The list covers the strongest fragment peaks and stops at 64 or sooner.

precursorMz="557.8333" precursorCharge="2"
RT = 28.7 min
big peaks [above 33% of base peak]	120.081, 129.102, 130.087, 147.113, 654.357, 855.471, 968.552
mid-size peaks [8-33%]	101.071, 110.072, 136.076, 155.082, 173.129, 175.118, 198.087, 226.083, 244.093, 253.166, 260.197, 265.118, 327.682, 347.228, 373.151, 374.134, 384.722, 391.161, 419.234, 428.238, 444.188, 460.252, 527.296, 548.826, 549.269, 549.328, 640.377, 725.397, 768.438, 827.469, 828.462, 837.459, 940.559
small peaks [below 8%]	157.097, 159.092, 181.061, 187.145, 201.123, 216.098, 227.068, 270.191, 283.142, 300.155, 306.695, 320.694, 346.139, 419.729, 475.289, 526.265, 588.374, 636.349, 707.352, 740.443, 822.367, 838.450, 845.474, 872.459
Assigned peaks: 147.11 [y1], 260.20 [y2], 347.23 [y3], 475.29 [y4], 588.37 [y5], 845.47 [y7], 270.19 [b2], 527.30 [b4], 640.38 [b5], 320.69 [b5 2+], 768.44 [b6], 384.72 [b6 2+], 855.47 [b7], 428.24 [b7 2+], 968.55 [b8], 129.10 [y1-H2O], 130.09 [y1-NH3], 827.47 [y7-H2O], 253.17 [b2-NH3], 837.46 [b7-H2O], 838.45 [b7-NH3], 419.23 [b7-H2O 2+], 419.73 [b7-NH3 2+], 740.44 [a6], 940.56 [a8], 548.83 [precursor-H2O 2+], 173.13 [int(SL-CO)], 198.09 [int(QS-H2O)], 201.12 [int(SL)], 216.10 [int(QS)], 101.07 [imm. Q], 549.33 [precursor-H2O 2+ M+1]
Leading candidate: LRQELQSLK
How sure: confident, 99%
Formula: C48H87N15O15; Precursor error: +1.3 ppm; Backbone bonds with an ion: 6 of 8; Protein: Prominin-2 (PROM2, Q8N271); Position in protein: 581-589; Organism: Homo sapiens; Neutral mass: 1113.652 Da; Order not shown by the fragments: L1-R2, Q3-E4

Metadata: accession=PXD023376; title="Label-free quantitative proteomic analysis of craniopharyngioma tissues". The sample is from Homo sapiens. Recorded for this sample: material: tumor tissue; clinical group: papillary craniopharyngioma. For digestion, trypsin was used. The fragmentation method was HCD, and the measurements were made on Q Exactive Plus.